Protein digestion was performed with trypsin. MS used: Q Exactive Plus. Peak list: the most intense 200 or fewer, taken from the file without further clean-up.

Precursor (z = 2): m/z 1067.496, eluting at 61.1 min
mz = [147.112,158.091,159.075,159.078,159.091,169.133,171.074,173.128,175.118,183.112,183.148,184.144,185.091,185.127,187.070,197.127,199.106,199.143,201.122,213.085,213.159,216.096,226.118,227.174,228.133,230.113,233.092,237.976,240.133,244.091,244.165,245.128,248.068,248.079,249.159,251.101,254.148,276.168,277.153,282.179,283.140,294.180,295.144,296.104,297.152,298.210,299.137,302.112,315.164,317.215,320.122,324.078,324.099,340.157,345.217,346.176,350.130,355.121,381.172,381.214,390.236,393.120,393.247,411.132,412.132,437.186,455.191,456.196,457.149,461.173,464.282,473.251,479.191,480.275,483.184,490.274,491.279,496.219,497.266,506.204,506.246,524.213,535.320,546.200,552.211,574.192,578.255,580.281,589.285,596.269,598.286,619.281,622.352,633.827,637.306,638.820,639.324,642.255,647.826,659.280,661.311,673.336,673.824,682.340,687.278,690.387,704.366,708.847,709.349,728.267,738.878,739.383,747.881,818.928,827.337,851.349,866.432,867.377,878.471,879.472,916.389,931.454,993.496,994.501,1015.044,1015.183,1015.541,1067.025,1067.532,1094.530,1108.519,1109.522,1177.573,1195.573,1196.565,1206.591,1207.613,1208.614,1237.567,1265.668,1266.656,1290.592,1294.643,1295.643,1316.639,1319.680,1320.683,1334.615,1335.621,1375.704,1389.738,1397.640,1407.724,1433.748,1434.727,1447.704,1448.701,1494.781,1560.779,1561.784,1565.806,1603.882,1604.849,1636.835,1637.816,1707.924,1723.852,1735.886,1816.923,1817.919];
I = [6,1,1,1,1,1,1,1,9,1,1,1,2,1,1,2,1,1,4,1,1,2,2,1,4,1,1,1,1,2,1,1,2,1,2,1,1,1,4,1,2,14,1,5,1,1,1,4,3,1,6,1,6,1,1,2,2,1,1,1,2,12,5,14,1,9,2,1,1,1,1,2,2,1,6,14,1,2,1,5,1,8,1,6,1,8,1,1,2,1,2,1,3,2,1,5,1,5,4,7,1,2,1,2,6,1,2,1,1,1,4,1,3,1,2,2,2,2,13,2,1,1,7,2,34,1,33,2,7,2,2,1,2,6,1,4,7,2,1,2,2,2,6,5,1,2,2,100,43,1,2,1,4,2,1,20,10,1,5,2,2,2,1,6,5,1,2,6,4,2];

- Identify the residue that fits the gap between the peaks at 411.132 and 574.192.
  They sit 163.060 apart, and that matches tyrosine (Y) (residue mass 163.063).

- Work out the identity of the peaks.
  y1-NH3 at 158.091, VP-CO internal at 169.133, TV-CO internal at 173.128, y1 at 175.118, TV-H2O internal at 183.112, VP internal at 197.127, TV internal at 201.122, II internal at 227.174, b2-H2O at 233.092, PF internal at 245.128, SC[+57.0215] internal at 248.068, YI-CO internal at 249.159, b2 at 251.101, YI internal at 277.153, C[+57.0215]Y-CO internal at 296.104, C[+57.0215]Y internal at 324.099, YII internal at 390.236, b3-H2O at 393.120, b3 at 411.132, b3 13C at 412.132, C[+57.0215]YI internal at 437.186, y4-NH3 at 473.251, y4 at 490.274, y4 13C at 491.279, SC[+57.0215]YI internal at 524.213, a4 at 546.200, b4 at 574.192, y11(2+) at 619.281, a5 at 659.280, b5 at 687.278, y6 at 690.387, y8 at 878.471, y8 13C at 879.472, y9 at 993.496, y9 13C at 994.501, y10 at 1108.519, y10 13C at 1109.522, y11 at 1237.567, y12 at 1334.615, y12 13C at 1335.621, y13 at 1447.704, y13 13C at 1448.701, y14 at 1560.779, y14 13C at 1561.784, y15 at 1723.852

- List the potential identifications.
    YSC[+57.0215]YIIPEDDSTTVPFAR (0.99)

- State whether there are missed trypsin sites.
  The peptide contains none.